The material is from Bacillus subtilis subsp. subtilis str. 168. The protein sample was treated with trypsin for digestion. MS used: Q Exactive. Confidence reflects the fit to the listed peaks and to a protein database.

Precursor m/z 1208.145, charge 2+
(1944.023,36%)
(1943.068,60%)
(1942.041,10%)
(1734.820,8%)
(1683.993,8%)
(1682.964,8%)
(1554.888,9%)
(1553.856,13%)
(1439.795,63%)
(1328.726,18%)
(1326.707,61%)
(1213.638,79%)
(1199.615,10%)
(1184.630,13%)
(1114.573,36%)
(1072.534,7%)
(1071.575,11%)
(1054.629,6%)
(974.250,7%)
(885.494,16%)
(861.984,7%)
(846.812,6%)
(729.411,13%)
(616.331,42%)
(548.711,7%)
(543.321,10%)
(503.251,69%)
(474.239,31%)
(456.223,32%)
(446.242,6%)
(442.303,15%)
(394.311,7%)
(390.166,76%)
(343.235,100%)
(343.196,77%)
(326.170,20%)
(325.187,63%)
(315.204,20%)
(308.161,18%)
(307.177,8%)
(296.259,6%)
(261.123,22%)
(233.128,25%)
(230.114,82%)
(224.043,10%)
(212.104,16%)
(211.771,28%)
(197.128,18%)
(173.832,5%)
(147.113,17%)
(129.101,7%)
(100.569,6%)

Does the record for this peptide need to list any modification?
None.

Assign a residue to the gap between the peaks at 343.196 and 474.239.
Spacing 131.043 -> methionine (M), residue mass 131.040.

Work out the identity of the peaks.
m/z 147.113: y1 +K
m/z 343.235: y3 +PV
m/z 442.303: y4 +V
m/z 885.494: y9
m/z 1114.573: y11 +ND
m/z 1213.638: y12 +V
m/z 1326.707: y13 +I
m/z 1439.795: y14 +I
m/z 1942.041: y18
m/z 230.114: b2 +QT
m/z 343.196: b3 +L
m/z 474.239: b4 +M
m/z 129.101: y1-H2O
m/z 212.104: b2-H2O
m/z 325.187: b3-H2O
m/z 326.170: b3-NH3
m/z 456.223: b4-H2O
m/z 1071.575: b9-H2O
m/z 1072.534: b9-NH3
m/z 1184.630: b10-H2O
m/z 315.204: a3
m/z 446.242: a4
m/z 1199.615: prec-NH3²⁺
m/z 197.128: VP internal
m/z 233.128: PY-CO internal
m/z 261.123: PY internal
m/z 390.166: PYE internal
m/z 503.251: PYEI internal
m/z 616.331: PYEII internal

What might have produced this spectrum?
1. QTLMPYEIIIVNDAGESVVPVK	0.99

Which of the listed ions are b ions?
b2, b3 and b4.